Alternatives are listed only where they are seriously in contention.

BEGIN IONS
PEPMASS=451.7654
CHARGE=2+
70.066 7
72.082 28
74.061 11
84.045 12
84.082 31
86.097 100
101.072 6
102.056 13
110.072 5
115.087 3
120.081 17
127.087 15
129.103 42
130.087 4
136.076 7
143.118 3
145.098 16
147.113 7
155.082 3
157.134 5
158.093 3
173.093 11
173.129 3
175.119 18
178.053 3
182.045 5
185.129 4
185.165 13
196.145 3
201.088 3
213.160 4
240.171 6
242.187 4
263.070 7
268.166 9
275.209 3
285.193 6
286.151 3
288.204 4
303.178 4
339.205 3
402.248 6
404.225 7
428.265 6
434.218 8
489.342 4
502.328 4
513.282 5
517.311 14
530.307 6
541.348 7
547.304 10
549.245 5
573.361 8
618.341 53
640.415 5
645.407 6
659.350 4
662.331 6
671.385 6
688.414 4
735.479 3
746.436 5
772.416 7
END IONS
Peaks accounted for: 175.119 y1 +R | 303.178 y2 +Q | 434.218 y3 +M | 547.304 y4 +L | 618.341 y5 +A | 285.193 b2 +LK[Carbamyl] | 158.093 y1-NH3 | 286.151 y2-NH3 | 772.416 y6-NH3 | 268.166 b2-NH3 | 339.205 b3-NH3 | 84.045 imm Q-NH3 | 86.097 imm L/I | 101.072 imm Q
Peptide: LK[Carbamyl]ALMQR
How sure: 0.65
Runners-up: [Carbamyl]-LKALMQR 0.20
Observed mass: 901.516 Da

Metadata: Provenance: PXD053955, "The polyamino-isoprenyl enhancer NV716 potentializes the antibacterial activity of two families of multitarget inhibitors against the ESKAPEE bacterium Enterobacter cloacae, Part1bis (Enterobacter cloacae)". Taxon: Enterobacter cloacae. Experimental condition: strain: ATCC 23355; material: cell lysate; extract: streptavidin enrichment of click-labelled proteins. Enzymatic digestion was performed using trypsin. Analysis was carried out on Q Exactive Plus. Fragment m/z values are singly charged equivalents where a charge could be assigned, and as recorded otherwise.